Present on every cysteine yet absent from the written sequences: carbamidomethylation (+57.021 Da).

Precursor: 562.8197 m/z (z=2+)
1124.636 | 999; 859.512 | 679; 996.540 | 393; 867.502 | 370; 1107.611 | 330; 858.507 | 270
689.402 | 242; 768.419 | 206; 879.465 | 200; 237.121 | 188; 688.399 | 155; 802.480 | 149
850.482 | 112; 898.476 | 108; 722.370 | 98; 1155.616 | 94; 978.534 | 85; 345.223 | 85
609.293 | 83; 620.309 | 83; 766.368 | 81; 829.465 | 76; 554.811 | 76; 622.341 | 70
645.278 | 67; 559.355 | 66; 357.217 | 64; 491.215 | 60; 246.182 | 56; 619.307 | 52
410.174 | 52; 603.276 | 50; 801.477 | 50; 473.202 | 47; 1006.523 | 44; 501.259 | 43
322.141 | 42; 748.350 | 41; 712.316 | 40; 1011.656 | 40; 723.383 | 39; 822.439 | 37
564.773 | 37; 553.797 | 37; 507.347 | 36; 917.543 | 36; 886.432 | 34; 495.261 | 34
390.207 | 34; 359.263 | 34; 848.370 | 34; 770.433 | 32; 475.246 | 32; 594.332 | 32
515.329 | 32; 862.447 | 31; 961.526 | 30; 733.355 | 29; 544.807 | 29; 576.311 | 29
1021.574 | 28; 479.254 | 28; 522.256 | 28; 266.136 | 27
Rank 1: KEVFDFIVK (near certain, 99%)
Chemical formula: C55H85N11O14; Theoretical neutral mass: 1123.6277 Da; Explained intensity: 41%; Bonds covered: 7 of 8; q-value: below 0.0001; Precursor neutral mass: 1123.625 Da; Residues whose order the peaks leave open: F4-D5
What each peak is: y2 at 246.182; y3 at 359.263; y6 at 768.419; y7 at 867.502; y8 at 996.540; b3 at 357.217; b5 at 619.307; b6 at 766.368; b7 at 879.465; b8 at 978.534; y7-NH3 at 850.482; b7-NH3 at 862.447; p at 1124.636; internal-FDF at 410.174; internal-EVFD at 491.215

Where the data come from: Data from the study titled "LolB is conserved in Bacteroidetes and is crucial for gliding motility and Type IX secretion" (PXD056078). The biological source of the sample is Flavobacterium johnsoniae. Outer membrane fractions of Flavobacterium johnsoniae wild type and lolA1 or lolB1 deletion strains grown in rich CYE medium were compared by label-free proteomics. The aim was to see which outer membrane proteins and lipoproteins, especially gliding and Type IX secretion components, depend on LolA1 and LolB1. The protein sample was treated with trypsin for digestion. Instrument: timsTOF Pro.